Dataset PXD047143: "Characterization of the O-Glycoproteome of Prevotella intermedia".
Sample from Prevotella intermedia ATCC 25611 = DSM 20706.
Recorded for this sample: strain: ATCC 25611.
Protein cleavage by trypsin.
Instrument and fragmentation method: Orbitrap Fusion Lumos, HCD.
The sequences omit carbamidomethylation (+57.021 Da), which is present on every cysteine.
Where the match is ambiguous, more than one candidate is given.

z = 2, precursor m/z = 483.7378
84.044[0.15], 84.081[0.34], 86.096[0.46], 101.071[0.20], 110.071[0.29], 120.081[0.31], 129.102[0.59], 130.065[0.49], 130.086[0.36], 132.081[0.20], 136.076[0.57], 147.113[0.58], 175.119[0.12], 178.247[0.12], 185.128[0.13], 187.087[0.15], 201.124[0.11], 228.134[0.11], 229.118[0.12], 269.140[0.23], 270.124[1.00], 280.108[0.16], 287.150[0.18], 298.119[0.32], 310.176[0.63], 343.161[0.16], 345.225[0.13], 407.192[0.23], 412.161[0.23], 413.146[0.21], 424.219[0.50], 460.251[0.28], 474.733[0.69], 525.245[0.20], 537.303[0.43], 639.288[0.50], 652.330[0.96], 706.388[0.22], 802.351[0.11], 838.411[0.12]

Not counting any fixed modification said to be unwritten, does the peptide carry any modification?
No reportable modification.

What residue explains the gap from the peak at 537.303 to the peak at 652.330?
The observed gap, 115.027, agrees with the residue mass of aspartate (D), 115.027.

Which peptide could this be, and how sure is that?
1. QWDLNYK (near certain)

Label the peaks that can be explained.
* 84.044 = immonium Q-NH3
* 84.081 = immonium K-NH3
* 86.096 = immonium L/I
* 101.071 = a1
* 129.102 = y1-H2O
* 130.086 = y1-NH3
* 136.076 = immonium Y
* 147.113 = y1
* 201.124 = internal DL-CO
* 228.134 = internal LN
* 229.118 = internal DL
* 287.150 = a2
* 298.119 = b2-NH3
* 310.176 = y2
* 343.161 = internal DLN
* 407.192 = y3-NH3
* 412.161 = b3-H2O
* 413.146 = b3-NH3
* 424.219 = y3
* 474.733 = precursor-H2O^2+
* 525.245 = b4-H2O
* 537.303 = y4
* 639.288 = b5-H2O
* 652.330 = y5
* 802.351 = b6-H2O
* 838.411 = y6

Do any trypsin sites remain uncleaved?
Zero missed sites.

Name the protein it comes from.
CRISPR-associated endonuclease Cas9 (cas9, A0A2M8M9S1), residues 465 to 471.

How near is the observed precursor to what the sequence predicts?
The error is +0.4 ppm, given a calculated m/z of 483.7376.

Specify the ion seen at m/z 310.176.
The ion observed at m/z 310.176 is y2. It represents the last 2 residues (YK), charge 1+.